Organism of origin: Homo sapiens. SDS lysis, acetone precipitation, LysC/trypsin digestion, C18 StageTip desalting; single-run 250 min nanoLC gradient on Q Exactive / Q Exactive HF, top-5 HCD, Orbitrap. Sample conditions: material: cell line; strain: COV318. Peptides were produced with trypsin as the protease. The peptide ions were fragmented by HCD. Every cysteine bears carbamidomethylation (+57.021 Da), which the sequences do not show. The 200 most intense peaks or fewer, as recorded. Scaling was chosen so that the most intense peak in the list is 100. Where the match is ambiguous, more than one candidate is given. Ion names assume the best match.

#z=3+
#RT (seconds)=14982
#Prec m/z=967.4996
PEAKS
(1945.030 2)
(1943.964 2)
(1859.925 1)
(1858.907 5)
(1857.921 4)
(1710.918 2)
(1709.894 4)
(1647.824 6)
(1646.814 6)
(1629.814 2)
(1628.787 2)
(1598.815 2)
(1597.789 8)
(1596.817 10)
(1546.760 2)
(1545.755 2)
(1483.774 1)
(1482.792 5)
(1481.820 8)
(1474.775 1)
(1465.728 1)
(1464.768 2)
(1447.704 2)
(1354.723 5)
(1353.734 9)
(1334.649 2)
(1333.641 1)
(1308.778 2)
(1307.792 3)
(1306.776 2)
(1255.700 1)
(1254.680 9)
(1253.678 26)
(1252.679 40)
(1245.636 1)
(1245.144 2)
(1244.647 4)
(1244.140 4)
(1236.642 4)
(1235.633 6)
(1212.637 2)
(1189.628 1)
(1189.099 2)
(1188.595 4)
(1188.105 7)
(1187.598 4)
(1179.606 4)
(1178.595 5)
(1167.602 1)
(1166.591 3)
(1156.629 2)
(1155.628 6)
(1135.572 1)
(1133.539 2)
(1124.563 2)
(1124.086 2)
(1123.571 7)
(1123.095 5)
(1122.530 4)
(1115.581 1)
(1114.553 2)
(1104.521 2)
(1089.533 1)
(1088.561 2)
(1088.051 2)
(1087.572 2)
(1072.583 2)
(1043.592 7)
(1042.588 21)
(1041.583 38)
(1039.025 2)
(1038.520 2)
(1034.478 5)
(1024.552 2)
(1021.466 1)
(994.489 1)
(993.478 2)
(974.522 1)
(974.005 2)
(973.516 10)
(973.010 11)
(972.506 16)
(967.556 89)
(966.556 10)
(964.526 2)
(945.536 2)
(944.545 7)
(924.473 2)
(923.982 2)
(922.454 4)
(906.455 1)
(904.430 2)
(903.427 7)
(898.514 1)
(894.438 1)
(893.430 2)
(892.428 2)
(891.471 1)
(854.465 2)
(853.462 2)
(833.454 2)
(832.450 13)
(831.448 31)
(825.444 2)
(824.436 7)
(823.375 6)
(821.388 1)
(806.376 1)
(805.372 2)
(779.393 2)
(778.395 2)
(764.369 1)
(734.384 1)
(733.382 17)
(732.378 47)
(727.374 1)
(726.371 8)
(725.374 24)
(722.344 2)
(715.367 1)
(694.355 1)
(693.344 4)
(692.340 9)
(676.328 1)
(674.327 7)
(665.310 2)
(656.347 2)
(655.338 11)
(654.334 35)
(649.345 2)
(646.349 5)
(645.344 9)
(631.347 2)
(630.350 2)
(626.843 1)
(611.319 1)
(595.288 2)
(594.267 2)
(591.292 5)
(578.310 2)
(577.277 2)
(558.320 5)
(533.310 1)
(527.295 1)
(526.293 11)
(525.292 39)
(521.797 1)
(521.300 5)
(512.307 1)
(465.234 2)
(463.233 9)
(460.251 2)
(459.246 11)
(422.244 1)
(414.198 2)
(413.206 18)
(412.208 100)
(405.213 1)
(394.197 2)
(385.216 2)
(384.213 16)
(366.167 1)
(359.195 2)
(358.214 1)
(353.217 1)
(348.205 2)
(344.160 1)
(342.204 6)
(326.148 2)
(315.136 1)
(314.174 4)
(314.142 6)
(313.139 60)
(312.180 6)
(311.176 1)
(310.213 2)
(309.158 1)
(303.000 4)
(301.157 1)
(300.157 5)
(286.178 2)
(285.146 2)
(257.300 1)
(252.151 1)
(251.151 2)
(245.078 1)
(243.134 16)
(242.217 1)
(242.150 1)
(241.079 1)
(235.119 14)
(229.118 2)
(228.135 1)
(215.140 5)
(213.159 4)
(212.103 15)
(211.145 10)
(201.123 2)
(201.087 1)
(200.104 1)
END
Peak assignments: a3 286.178; AEV internal 300.157; PNP internal 309.158; PLV internal 310.213; y2 312.180; b3 314.174; EVL internal 342.204; PHL internal 348.205; y3 459.246; y3 M+1 460.251; PHLD internal 463.233; y9++ 521.300; y9++ M+1 521.797; y4 558.320; y10++ 578.310; PHLDQ internal 591.292; y11++ 626.843; y5 645.344; y5 M+1 646.349; PHLDQT internal 692.340; PHLDQT internal M+1 693.344; y6-NH3 715.367; y6 732.378; y6 M+1 733.382; y6 M+2 734.384; b15++ 824.436; y7 831.448; y7 M+1 832.450; y7 M+2 833.454; y16++ 923.982; y8 944.545; y17++ 972.506; y17++ M+1 973.010; y17++ M+2 973.516; y9-NH3 1024.552; y9 1041.583; y9 M+1 1042.588; y9 M+2 1043.592; y19++ 1087.572; y20-NH3++ 1114.553; y20++ 1123.095; y10 1155.628; y10 M+1 1156.629; y21-H2O++ 1178.595; y21++ 1187.598; y21++ M+1 1188.105; b23-NH3++ 1212.637; y11-NH3 1235.633; y11-NH3 M+1 1236.642; y22++ 1244.140; y22++ M+1 1244.647; y22++ M+2 1245.144; y22++ M+3 1245.636; y11 1252.679; y11 M+1 1253.678; y11 M+2 1254.680; y12 1353.734; y13-NH3 1464.768; y14 1596.817; b15-H2O 1629.814; y15 1709.894
Leading candidate: LAEVLEAVMPHLDQTPNPLVSSVFHR isolated at M+1 (confidence 90%)
Mods: none
Elemental formula: C130H207N35O38S
Monoisotopic mass: 2898.5062 Da
Protein: Ubiquitin conjugation factor E4 A (UBE4A, Q14139)
Organism: Homo sapiens